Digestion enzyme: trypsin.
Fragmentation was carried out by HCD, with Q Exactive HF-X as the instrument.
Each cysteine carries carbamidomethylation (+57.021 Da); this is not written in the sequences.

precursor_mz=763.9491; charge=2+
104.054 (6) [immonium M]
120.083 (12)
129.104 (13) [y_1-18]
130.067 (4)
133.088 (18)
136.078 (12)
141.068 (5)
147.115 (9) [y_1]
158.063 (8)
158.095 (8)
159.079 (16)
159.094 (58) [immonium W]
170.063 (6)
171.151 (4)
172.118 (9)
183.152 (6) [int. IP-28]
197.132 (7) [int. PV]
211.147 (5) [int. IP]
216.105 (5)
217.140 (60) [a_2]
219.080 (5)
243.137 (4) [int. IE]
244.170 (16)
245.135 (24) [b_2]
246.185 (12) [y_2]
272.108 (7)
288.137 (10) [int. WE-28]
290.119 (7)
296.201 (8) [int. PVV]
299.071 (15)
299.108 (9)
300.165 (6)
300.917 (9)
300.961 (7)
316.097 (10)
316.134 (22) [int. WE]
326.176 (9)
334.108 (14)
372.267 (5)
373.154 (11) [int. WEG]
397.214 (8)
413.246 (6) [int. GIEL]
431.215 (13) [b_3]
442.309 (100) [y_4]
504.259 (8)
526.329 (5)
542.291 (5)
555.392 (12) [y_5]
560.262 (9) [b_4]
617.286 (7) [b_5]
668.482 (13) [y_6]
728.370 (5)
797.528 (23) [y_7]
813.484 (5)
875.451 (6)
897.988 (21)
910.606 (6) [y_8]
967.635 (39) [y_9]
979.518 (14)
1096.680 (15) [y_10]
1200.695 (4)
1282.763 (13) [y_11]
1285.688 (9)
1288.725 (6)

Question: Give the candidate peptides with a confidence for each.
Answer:
* MIWEGIELIPVVK (prob. 99%)

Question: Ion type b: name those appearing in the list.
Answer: b2, b3, b4 and b5.

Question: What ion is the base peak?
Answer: The ion at m/z 442.309 is y_4, corresponding to the last 4 residues (PVVK), charge 1+.